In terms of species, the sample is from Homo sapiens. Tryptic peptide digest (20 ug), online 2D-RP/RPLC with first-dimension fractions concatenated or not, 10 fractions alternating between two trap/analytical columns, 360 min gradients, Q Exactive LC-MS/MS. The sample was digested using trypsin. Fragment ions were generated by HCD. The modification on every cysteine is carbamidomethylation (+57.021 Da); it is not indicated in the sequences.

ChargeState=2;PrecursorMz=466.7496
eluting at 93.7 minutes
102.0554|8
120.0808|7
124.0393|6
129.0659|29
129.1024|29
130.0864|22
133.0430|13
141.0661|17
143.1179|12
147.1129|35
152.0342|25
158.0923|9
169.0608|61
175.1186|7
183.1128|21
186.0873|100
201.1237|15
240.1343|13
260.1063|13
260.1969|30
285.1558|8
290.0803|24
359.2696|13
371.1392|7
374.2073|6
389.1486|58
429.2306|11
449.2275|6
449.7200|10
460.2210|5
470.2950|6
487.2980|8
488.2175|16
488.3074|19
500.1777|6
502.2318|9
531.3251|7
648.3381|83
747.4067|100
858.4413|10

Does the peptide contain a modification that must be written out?
No modifications to list.

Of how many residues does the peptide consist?
Residue count: 8.

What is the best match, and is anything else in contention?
{"GQVCEVLK": "99%"}

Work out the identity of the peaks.
  102.0554 imm. E
  129.1024 y1-H2O
  130.0864 y1-NH3
  133.0430 imm. C(cam)
  147.1129 y1
  158.0923 a2
  169.0608 b2-NH3
  186.0873 b2
  260.1063 VC internal
  260.1969 y2
  285.1558 b3
  290.0803 CE internal
  359.2696 y3
  371.1392 VCE-H2O internal
  374.2073 y6 2+
  389.1486 VCE internal
  429.2306 y7-H2O 2+
  470.2950 y4-H2O
  488.2175 VCEV internal
  488.3074 y4
  502.2318 CEVL internal
  648.3381 y5
  747.4067 y6
  858.4413 y7-NH3

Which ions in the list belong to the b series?
b2 and b3.

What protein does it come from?
Unconventional myosin-If (MYO1F, O00160), residues 804 to 811.

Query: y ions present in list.
y1, y2, y3, y4, y5 and y6.